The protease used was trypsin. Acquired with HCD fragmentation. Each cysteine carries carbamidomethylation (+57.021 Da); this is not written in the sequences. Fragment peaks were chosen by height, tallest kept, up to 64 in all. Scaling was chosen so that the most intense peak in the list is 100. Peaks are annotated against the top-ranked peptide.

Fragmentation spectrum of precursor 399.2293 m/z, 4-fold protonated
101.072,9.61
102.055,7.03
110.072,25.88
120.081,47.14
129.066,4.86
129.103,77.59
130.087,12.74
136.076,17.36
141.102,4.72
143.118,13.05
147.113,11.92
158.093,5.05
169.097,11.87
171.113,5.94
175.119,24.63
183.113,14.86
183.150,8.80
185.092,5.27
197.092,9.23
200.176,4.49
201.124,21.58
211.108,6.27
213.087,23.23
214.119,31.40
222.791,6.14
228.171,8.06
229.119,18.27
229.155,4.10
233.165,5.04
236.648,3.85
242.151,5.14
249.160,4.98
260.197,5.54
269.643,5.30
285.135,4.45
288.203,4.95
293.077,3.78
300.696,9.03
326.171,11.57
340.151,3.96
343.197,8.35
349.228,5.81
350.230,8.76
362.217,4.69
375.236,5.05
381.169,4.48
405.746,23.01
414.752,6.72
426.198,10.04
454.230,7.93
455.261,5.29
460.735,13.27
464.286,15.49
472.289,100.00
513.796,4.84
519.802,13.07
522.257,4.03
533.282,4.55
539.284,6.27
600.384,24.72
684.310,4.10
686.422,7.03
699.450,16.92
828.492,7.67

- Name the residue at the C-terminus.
  R, that is, arginine.

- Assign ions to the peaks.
  175.12: y1+
288.20: y2+
375.24: y3+
472.29: y4+
236.65: y4++
600.38: y5+
300.70: y5++
699.45: y6+
350.23: y6++
828.49: y7+
414.75: y7++
464.29: y8++
214.12: b2+
426.20: b4+
539.28: b5+
158.09: y1-NH3+
455.26: y4-NH3+
405.75: y7-H2O++
519.80: y9-NH3++
197.09: b2-NH3+
522.26: b5-NH3+
183.11: internal SI-H2O
185.09: internal PS
200.18: internal VK-CO
201.12: internal SI
213.09: internal PD
228.17: internal VK
229.12: internal DL
242.15: internal LQ
326.17: internal PDL
454.23: internal PDLQ
101.07: imm Q
102.06: imm E

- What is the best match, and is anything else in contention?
  VNPDLQVEVKPSIR (secure)

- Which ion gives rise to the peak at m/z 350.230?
  That peak, m/z 350.230, is y6++: the last 6 residues (VKPSIR), charge 2+.

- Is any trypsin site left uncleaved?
  Zero missed sites.